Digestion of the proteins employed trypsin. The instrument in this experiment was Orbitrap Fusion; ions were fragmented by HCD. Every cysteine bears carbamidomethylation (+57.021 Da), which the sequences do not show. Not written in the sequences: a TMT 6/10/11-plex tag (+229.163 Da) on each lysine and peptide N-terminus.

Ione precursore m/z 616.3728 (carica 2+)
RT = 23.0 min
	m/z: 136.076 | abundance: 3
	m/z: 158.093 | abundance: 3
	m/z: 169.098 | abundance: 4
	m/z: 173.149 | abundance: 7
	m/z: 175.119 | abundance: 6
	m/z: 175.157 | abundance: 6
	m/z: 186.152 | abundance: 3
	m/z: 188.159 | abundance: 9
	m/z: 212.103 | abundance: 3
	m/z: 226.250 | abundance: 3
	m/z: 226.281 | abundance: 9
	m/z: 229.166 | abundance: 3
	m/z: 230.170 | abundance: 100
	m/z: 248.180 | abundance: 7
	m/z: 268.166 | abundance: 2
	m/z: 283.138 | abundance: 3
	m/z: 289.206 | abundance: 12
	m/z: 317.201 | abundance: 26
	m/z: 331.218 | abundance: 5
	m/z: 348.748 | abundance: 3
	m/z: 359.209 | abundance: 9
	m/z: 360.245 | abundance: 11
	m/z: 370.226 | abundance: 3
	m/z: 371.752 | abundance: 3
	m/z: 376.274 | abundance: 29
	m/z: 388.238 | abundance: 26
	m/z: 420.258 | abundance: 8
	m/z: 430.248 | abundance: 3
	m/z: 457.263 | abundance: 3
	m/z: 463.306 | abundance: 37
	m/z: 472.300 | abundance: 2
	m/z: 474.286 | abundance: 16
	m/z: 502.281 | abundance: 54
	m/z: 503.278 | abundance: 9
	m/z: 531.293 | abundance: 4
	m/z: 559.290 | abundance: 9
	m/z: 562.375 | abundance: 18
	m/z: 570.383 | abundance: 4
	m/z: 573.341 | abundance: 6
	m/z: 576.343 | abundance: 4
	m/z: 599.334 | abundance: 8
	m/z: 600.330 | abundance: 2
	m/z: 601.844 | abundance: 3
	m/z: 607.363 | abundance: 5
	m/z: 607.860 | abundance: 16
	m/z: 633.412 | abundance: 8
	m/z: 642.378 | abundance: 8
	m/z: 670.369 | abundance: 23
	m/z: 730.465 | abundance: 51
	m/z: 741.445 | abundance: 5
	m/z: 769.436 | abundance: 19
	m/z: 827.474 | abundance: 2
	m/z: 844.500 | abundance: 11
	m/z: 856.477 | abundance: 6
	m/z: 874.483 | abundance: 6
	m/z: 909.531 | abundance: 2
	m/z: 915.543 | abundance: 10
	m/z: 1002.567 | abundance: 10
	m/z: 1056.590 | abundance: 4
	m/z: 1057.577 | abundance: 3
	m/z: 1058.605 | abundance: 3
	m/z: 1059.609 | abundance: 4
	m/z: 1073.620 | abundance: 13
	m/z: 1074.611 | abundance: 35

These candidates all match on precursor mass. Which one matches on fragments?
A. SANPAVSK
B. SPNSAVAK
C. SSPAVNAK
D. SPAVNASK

A

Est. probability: 0.99
Peak labels:
230.17,cleaved tag
502.28,b3
730.47,y5
463.31,y2
376.27,y1
317.20,b1
388.24,b2
670.37,b5
769.44,b6
562.38,y3
607.86,prec-17^2
474.29,a3
289.21,a1
360.25,a2
844.50,y6
915.54,y7
642.38,a5
599.33,b4
633.41,y4
856.48,b7
741.45,a6
607.36,prec-18^2
169.10,int. PA
212.10,int. NP
370.23,b2-18
283.14,int. ANP
827.47,y6-17
268.17,int. PAV